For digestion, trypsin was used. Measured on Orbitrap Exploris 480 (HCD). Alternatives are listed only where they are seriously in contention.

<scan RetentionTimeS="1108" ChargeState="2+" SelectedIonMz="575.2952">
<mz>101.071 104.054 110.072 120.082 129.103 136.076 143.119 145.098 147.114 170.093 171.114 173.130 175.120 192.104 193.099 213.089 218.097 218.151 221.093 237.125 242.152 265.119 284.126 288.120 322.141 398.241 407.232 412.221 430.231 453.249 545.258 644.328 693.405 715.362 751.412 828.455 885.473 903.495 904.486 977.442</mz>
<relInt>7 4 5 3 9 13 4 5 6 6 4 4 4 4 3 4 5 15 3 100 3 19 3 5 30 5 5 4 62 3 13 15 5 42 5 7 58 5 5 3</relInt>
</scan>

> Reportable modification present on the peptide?
No, none to report.

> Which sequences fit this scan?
{"TYGLAVDPDAK": "almost certain, 99%"}

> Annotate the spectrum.
129.10  y1-H2O
136.08  imm. Y
143.12  internal GL-CO
147.11  y1
171.11  internal GL
193.10  internal YG-CO
213.09  internal DP
218.15  y2
221.09  internal YG
237.13  a2
242.15  internal GLA
265.12  b2
284.13  internal PDA
322.14  b3
412.22  y4-H2O
430.23  y4
545.26  y5
644.33  y6
715.36  y7
828.46  y8
885.47  y9